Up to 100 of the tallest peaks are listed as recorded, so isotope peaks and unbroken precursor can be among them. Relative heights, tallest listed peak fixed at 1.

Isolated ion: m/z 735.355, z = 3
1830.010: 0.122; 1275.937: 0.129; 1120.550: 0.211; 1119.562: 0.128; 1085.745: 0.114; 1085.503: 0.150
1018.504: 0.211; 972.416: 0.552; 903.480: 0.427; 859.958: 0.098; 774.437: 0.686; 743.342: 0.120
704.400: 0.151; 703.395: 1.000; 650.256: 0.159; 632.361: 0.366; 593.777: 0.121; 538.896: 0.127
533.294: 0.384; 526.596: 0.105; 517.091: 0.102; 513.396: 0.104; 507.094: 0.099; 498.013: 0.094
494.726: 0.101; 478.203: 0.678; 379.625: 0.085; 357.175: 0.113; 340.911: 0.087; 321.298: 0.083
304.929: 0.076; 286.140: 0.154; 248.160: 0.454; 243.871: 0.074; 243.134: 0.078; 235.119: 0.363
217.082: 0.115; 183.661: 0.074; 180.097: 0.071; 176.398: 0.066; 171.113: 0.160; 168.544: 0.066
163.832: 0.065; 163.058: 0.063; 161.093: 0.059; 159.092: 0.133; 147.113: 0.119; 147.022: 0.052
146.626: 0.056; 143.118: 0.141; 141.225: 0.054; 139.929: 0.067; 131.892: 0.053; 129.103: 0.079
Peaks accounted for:
y1 +K: 147.113
y2 +T: 248.160
y5 +DAV: 533.294
y6 +V: 632.361
y7 +A: 703.395
y8 +A: 774.437
y9 +E: 903.480
y10 +D: 1018.504
y11 +T: 1119.562
b6: 650.256
b10: 972.416
b11 +L: 1085.503
b12^2 +T: 593.777
y1-H2O: 129.103
b10-NH3^2: 478.203
internal GL-CO: 143.118
internal GL: 171.113
internal TD: 217.082
internal PH: 235.119
internal AVD: 286.140
internal AAVD: 357.175
y7 M+1: 704.400
Suggested sequence: GDPHENPPAGLTDEAAVDAVTK
Confidence: 0.99
Modifications: none
Chemical formula: C93H146N26O36
Monoisotopic mass: 2203.0393 Da
Explained intensity: 70%
Cleavages seen: 11 of 21
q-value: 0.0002
Protein match: MxaD family protein (THSYN_32730, A0A2K8UJH2)
Organism: Candidatus Thiodictyon
Order not fixed by the main ion series: G1-N6, P7-G10, D18-V20

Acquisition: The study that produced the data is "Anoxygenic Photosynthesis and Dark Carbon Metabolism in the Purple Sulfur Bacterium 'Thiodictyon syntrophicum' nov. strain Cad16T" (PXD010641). Origin (species): Candidatus Thiodictyon syntrophicum str. Cad16. Sample details: strain: Cad16T; genome: GCA_002813775.1; material: cells from in situ dialysis bag culture; medium: autotrophic Pfennig's medium II; setting: Lake Cadagno chemocline, in situ. Proteins were cut into peptides with trypsin. Data were collected with HCD fragmentation on Q Exactive.